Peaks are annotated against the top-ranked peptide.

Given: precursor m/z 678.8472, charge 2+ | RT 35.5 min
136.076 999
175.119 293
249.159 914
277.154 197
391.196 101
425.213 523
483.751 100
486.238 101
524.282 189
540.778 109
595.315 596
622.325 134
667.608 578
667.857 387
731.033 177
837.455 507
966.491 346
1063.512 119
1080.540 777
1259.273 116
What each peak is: immonium Y at 136.076, y1 at 175.119, a2 at 249.159, b2 at 277.154, b3 at 391.196, y3 at 425.213, y7++ at 483.751, y4 at 524.282, y8++ at 540.778, y5 at 595.315, y6 at 837.455, y7 at 966.491, y8-NH3 at 1063.512, y8 at 1080.540
Candidate: YLNEK[+114.0429]AVSYR
How sure: confident
Other possibilities: nothing close
Molecular formula: C60H93N17O19; Share of listed intensity explained: 79%; Protein: Phosphatidylinositol-binding clathrin assembly protein (Picalm, Q7M6Y3); Protein positions: 130-139; Taxon: Mus musculus; Measured neutral mass: 1355.680 Da; Residues whose order the peaks leave open: Y1-L2, S8-Y9

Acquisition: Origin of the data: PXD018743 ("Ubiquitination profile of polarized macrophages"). Sample organism: Mus musculus. The sample: material: macrophages; treatment: interleukin-4; extract: K-ε-GG ubiquitin remnant peptide enrichment. Protease used: trypsin. Instrument: Q Exactive; fragmentation: HCD.